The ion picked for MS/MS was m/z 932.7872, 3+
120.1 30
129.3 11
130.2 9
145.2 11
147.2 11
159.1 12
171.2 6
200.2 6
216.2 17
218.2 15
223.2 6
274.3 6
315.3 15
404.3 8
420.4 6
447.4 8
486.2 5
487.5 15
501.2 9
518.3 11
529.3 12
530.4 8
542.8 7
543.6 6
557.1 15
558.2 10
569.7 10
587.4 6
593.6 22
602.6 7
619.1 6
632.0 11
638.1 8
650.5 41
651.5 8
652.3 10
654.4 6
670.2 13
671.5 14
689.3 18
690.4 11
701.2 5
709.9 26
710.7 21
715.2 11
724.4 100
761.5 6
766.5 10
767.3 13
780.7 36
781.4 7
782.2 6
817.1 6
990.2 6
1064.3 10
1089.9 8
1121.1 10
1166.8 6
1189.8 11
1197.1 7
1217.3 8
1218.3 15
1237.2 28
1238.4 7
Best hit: SGAFGHLFRPDN[Deamidated]FIFGQSGAGNNWAK
Probability: 70%
Other possibilities: SGAFGHLFRPDNFIFGQSGAGNNWAK at M+1 (prob. 10%); SGAFGHLFRPDNFIFGQ[Deamidated]SGAGNNWAK (prob. 5%)
Organism: Mus musculus
Matched peaks (best match): 724.4 is b13²⁺, 650.5 is b12²⁺, 780.7 is b14²⁺, 120.1 is imm. F, 709.9 is y19³⁺, 593.6 is b11²⁺, 689.3 is y6, 216.2 is b3, 557.1 is b6, 487.5 is b9²⁺, 218.2 is y2, 670.2 is b7, 159.1 is imm. W, 529.3 is a6, 145.2 is b2, 518.3 is y4, 147.2 is y1, 632.0 is b17³⁺ or y5, 1064.3 is y19²⁺, 652.3 is b7-H2O, 501.2 is y4-NH3, 404.3 is y3, 1197.1 is b23²⁺, 420.4 is b5, 200.2 is y2-H2O

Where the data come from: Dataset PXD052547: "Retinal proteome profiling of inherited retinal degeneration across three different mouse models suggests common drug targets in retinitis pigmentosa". The sample was taken from Mus musculus. Experimental condition: material: retina; genotype: RhoP23H/WT heterozygous; health: retinitis pigmentosa model (autosomal dominant). The protein sample was treated with trypsin for digestion. The instrument was Orbitrap Fusion Lumos, and the fragmentation method was HCD. Low-resolution MS/MS; allow 0.5 m/z on fragment masses.